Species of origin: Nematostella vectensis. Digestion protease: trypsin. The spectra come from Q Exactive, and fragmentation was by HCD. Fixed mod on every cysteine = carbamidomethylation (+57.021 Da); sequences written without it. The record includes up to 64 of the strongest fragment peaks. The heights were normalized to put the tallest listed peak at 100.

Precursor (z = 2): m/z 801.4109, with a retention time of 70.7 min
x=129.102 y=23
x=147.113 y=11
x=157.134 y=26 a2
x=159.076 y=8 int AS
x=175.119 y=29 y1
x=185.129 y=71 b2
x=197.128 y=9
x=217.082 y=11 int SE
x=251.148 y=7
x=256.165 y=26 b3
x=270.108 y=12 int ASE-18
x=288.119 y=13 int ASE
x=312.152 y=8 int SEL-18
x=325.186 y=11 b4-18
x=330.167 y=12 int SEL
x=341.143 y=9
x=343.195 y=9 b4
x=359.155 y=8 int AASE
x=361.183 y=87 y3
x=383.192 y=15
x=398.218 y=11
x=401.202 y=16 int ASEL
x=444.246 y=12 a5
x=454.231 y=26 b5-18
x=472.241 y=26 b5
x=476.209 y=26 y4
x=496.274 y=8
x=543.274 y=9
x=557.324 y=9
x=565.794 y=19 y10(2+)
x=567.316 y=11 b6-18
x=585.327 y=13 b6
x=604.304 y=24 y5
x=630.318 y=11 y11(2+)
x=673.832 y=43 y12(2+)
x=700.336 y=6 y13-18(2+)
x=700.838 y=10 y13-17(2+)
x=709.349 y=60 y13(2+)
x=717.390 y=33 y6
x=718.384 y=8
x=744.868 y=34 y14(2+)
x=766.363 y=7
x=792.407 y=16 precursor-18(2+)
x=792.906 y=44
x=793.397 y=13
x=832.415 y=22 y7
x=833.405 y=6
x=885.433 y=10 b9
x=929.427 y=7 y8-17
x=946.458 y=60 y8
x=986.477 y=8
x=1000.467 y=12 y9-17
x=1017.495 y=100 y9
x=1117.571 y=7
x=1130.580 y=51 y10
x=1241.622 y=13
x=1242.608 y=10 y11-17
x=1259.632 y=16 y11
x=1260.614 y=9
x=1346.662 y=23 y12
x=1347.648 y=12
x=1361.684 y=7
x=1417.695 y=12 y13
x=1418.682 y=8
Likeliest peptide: LAASELANDIKDGER, probability 0.99
PTMs: none; Elemental formula: C66H112N20O26; Explained intensity: 80%; Backbone bonds with an ion: 13 of 14; Organism: Nematostella vectensis; Precursor neutral mass: 1600.807 Da; Stretches of unproven order: G13-E14